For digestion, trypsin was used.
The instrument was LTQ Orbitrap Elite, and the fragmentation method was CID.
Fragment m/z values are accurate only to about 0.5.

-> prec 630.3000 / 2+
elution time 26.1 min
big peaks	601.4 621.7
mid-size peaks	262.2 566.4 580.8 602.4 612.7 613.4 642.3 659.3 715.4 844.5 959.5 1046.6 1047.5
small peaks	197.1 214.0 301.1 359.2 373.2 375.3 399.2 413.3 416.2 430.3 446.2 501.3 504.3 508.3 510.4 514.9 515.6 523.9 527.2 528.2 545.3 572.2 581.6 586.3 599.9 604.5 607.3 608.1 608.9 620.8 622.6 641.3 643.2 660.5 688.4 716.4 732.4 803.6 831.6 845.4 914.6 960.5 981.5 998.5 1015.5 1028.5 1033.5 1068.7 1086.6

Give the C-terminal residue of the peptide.
Arginine [R].

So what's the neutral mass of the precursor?
Evaluating 2 × (m/z − 1.00728) gives 1258.585 Da.

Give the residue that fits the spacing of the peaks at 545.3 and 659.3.
The interval measures 114.0 and matches asparagine (N), residue mass 114.0.

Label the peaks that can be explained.
- y2, 262.2
- y3, 375.3
- y5, 601.4
- y6, 715.4
- y7, 844.5
- y8, 959.5
- y9, 1046.6
- y9 2+, 523.9
- y10 2+, 580.8
- b2, 214.0
- b4, 416.2
- b5, 545.3
- b6, 659.3
- b9, 998.5
- y9-H2O 2+, 514.9
- b5-H2O, 527.2
- b5-NH3, 528.2
- b6-NH3, 642.3
- precursor-H2O 2+, 621.7
- y5 13C, 602.4
- b6-NH3 13C, 643.2
- b6 13C, 660.5
- y6 13C, 716.4
- y7 13C, 845.4
- y8 13C, 960.5
- y9 13C, 1047.5

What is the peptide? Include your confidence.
{"VNSDENPELSR": "99%"}